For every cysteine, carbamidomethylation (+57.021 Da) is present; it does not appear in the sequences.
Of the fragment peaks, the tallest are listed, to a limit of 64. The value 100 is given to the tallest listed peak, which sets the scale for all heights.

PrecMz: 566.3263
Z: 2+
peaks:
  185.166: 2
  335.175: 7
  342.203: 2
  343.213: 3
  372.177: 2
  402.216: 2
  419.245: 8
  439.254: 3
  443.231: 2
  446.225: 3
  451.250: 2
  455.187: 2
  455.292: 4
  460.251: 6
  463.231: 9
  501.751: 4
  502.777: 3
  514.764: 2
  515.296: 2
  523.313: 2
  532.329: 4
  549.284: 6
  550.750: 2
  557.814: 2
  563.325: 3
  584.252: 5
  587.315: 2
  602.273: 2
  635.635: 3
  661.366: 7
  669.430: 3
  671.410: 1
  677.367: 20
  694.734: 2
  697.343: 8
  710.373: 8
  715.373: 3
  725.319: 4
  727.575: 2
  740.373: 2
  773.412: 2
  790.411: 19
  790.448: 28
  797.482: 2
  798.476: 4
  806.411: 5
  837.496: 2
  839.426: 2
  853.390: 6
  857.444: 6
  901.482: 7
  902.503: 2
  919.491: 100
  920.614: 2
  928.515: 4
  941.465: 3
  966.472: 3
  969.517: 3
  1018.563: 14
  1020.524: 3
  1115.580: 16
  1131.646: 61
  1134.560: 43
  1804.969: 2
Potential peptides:
1) LVELK[hydroxyisobutyryl]QMGK [90%]
Calculated monoisotopic mass: 1130.6369 Da
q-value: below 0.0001
From protein: Pyruvate dehydrogenase protein X component, mitochondrial (Pdhx, Q8BKZ9)
Location: 219-227
Organism: Mus musculus
Order not shown by the fragments: G8-K9
Fragment ions: 919.491 = y7, 1131.646 = parent, 790.448 = y6, 677.367 = y5, 1018.563 = y8, 463.231 = y4, 901.482 = y7-H2O, 335.175 = y3, 460.251 = y7²⁺, 455.292 = b4, 928.515 = b7, 669.430 = b5, 451.250 = y7-H2O²⁺, 557.814 = parent-NH3²⁺, 773.412 = y6-NH3, 185.166 = a2, 342.203 = b3, 797.482 = b6

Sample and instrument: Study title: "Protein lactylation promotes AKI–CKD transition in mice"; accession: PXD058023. The material is from Mus musculus. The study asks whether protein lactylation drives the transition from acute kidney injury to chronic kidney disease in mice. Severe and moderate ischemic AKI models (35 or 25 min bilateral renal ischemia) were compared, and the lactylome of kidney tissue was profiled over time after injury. Sample details: material: kidney. Proteolysis was carried out with trypsin. Run on timsTOF Pro. Fragment m/z values are singly charged equivalents where a charge could be assigned, and as recorded otherwise.